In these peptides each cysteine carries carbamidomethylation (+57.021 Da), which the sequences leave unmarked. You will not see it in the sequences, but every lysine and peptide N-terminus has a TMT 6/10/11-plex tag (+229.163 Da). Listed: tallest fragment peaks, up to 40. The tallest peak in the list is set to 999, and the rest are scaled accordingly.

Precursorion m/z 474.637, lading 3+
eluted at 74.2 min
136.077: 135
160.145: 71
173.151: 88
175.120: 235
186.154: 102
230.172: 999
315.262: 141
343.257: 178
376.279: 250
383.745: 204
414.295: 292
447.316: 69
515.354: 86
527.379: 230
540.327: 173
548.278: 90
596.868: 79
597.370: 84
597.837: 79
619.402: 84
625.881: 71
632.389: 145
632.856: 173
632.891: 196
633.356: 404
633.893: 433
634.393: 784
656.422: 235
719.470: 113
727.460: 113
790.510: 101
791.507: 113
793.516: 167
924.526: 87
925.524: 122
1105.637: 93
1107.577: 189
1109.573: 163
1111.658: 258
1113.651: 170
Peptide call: IAIEAYKR
Certainty: 0.99
Modifications: only the fixed ones; Chemical formula: C60[13C]8H114N14[15N]2O16; Calculated mass: 1420.8808 Da; Share of listed intensity explained: 39%; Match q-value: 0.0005; Neutral mass: 1420.889 Da; Stretches of unproven order: Y6-K7
Fragment ions:
intact tag: 230.172
b2: 414.295
y1: 175.120
b4: 656.422
b3: 527.379
y4++: 383.745
b1: 343.257
y7++: 540.327
a1: 315.262
imm Y: 136.077
b5: 727.460
y2-NH3: 515.354

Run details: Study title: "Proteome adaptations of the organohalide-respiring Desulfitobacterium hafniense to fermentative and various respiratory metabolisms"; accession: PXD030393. The sample was sourced from Desulfitobacterium hafniense DCB-2. Recorded for this sample: strain: DCB-2; material: cells; extract: OFF-Gel peptide fraction; fraction: 12. The digest was prepared with trypsin. The instrument was Orbitrap Fusion Lumos, and the fragmentation method was HCD.